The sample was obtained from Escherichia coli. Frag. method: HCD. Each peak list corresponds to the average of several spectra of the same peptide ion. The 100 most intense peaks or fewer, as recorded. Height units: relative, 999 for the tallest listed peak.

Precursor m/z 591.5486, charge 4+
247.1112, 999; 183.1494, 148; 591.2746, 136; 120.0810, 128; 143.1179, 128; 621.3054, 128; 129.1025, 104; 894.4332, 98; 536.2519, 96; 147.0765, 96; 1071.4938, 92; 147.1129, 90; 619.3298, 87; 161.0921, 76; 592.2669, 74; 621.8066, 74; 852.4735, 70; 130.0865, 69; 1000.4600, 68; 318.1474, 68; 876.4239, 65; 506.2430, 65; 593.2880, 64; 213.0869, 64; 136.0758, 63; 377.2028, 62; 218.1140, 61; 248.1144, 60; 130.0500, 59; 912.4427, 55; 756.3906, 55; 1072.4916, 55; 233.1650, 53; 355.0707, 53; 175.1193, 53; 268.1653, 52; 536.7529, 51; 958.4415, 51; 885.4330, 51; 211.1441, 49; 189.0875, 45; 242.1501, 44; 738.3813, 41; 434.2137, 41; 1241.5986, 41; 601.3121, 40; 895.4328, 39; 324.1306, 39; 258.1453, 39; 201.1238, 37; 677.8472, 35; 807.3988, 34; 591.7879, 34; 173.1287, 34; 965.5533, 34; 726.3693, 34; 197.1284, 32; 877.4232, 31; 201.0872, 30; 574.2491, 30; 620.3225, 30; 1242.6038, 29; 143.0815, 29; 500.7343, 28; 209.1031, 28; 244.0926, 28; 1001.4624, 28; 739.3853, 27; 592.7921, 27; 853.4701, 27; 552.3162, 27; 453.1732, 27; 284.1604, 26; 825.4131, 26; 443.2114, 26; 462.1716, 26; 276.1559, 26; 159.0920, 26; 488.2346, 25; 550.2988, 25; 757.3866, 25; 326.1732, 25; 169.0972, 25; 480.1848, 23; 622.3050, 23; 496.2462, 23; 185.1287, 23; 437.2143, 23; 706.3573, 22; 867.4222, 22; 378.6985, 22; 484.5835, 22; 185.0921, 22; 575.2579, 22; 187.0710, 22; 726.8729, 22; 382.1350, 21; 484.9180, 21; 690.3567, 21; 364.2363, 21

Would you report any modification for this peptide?
No, none to report.

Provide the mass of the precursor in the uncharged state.
(m/z − 1.00728) × 4 = 2362.165 Da.

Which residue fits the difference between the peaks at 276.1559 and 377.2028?
The gap equals 101.0469 and corresponds to threonine (T), which has a residue mass of 101.0477.

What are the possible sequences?
TSLLHADSSPLGLADEHIETEK
Match probability: 99%
Other possibilities: none

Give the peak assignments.
y1 at 147.1129, y2 at 276.1559, y3 at 377.2028, y4 at 506.2430, y5 at 619.3298, y6 at 756.3906, y6²⁺ at 378.6985, y7 at 885.4330, y8 at 1000.4600, y8²⁺ at 500.7343, y9 at 1071.4938, y9²⁺ at 536.2519, y11 at 1241.5986, y11²⁺ at 621.3054, y12²⁺ at 677.8472, y13²⁺ at 726.3693, y13³⁺ at 484.5835, b2 at 189.0875, b5 at 552.3162, b7 at 738.3813, b8 at 825.4131, b9 at 912.4427, y1-H2O at 129.1025, y1-NH3 at 130.0865, y2-H2O at 258.1453, y4-H2O at 488.2346, y7-H2O at 867.4222, y7-H2O²⁺ at 434.2137, b3-H2O at 284.1604, b8-H2O at 807.3988, b9-H2O at 894.4332, b10-H2O²⁺ at 496.2462, a2 at 161.0921, int(GLA) at 242.1501, int(PLG) at 268.1653, int(HAD) at 324.1306, int(LLH) at 364.2363, int(DEH) at 382.1350, int(LHAD) at 437.2143, int(ADEH) at 453.1732, y13³⁺+i at 484.9180, y9²⁺+i at 536.7529, y5+i at 620.3225, y11²⁺+i at 621.8066, y11²⁺+2i at 622.3050, y13²⁺+i at 726.8729, b7+i at 739.3853, y6+i at 757.3866, b9-H2O+i at 895.4328, y8+i at 1001.4624, y9+i at 1072.4916, y11+i at 1242.6038

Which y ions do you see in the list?
y1, y2, y3, y4, y5, y6, y7, y8, y9, y11, y12 and y13.